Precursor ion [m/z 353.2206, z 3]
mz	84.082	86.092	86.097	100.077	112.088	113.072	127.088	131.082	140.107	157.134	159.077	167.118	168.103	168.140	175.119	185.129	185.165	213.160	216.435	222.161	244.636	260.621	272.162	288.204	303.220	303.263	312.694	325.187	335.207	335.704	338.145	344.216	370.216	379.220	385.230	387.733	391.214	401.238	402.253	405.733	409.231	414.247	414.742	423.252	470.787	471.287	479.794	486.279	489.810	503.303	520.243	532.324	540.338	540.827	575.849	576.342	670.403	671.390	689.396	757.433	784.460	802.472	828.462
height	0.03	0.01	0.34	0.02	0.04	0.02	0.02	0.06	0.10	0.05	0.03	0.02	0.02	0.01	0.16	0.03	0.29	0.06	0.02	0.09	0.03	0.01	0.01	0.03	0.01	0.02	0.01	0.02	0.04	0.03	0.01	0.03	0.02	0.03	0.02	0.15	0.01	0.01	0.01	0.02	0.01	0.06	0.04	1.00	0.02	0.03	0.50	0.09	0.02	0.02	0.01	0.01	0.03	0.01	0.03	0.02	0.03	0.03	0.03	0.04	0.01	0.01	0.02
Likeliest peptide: VLASK[Propionyl]TARR, very likely
Precursor mass error: -0.4 ppm
Share of listed intensity explained: 78%
Backbone bonds with an ion: 6 of 8
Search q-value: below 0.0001
From protein: Ribonucleoside-diphosphate reductase subunit M2 (RRM2, P31350)
Measured neutral mass: 1056.640 Da
Order not shown by the fragments: T6-R8
Assigned peaks: 86.097: immonium L/I, 112.088: immonium R-NH3, 131.082: internal AS-CO, 157.134: internal LA-CO, 159.077: internal AS, 175.119: y1+, 185.129: internal LA, 185.165: a2+, 213.160: b2+, 272.162: internal SK[Propionyl], 335.704: y5-NH3++, 344.216: y5++, 379.220: y6-NH3++, 385.230: y3-NH3+, 387.733: y6++, 414.247: y7-H2O++, 414.742: y7-NH3++, 423.252: y7++, 470.787: y8-H2O++, 479.794: y8++, 486.279: y4-NH3+, 503.303: y4+, 670.403: y5-NH3+, 757.433: y6-NH3+

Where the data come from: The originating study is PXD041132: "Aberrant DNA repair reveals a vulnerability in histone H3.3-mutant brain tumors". Sampled organism(s): Homo sapiens. Sample details: strain: U2OS; material: cells (histone gel bands from total extract). Proteolytic enzyme: trypsin. Spectra were acquired by HCD fragmentation; the instrument was Q Exactive HF.